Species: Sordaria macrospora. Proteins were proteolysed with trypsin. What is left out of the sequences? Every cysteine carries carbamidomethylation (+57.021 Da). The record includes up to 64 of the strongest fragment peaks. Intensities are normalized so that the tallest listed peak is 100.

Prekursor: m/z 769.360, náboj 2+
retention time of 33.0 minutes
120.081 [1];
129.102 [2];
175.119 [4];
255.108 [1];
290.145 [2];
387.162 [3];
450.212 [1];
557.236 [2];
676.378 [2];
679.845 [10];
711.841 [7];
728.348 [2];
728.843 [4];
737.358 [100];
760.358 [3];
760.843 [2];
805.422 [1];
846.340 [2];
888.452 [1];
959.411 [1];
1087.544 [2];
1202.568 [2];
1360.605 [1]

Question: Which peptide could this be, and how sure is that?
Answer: DRDAQM(ox)EIIGSMR, confident

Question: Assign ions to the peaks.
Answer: y_1+ at 175.119 | b_2-NH3+ at 255.108 | b_3+ at 387.162 | y_4+ at 450.212 | y_6+ at 676.378 | y_12-CH4SO++ at 679.845 | y_12++ at 711.841 | prec-CH4SO++ at 737.358 | prec-H2O++ at 760.358 | prec-NH3++ at 760.843 | y_7+ at 805.422 | y_8-CH4SO+ at 888.452

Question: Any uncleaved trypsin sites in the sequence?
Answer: 1 (after R2).

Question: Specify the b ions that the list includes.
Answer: b3.